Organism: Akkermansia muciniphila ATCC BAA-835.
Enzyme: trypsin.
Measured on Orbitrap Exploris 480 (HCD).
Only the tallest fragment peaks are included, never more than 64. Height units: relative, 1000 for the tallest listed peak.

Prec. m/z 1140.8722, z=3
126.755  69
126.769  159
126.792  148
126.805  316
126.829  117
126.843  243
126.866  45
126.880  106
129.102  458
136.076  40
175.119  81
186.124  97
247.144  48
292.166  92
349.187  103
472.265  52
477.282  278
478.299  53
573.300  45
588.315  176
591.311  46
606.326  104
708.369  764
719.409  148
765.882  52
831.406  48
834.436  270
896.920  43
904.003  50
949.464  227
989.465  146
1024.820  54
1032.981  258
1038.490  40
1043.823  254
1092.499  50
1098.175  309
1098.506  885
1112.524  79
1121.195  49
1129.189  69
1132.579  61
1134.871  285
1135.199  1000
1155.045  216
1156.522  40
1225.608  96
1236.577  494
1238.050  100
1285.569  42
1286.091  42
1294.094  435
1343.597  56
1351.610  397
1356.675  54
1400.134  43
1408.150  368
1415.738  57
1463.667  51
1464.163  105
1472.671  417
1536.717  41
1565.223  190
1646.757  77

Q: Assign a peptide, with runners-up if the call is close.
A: KYGKELDDYLMSGQMMDAAQAMHALYRQR
Estimated probability: 99%
Alternative assignments: none

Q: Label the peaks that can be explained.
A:
- precursor-NH3^3, 1135.199
- y19^2, 1098.506
- y12^2, 708.369
- y21^2, 1236.577
- y22^2, 1294.094
- y25^2, 1472.671
- y23^2, 1351.610
- y24^2, 1408.150
- y28^3, 1098.175
- precursor-H2O^3, 1134.871
- b4, 477.282
- b7, 834.436
- y18^2, 1032.981
- y27^3, 1043.823
- b8, 949.464
- y20^2, 1155.045
- y27^2, 1565.223
- b5-H2O, 588.315
- b6, 719.409
- y17^2, 989.465
- y25-NH3^2, 1464.163
- b5, 606.326
- b3, 349.187
- internal GK, 186.124
- b10, 1225.608
- b2, 292.166
- y1, 175.119
- b9, 1112.524
- y28^2, 1646.757
- y12, 1415.738
- b24^2, 1343.597
- y13^2, 765.882
- y7^2, 472.265
- y25-H2O^2, 1463.667
- y14^2, 831.406
- y9^2, 573.300
- b25^2, 1400.134
- y15^2, 896.920
- y22-NH3^2, 1285.569
- y26^2, 1536.717
- imm(Y), 136.076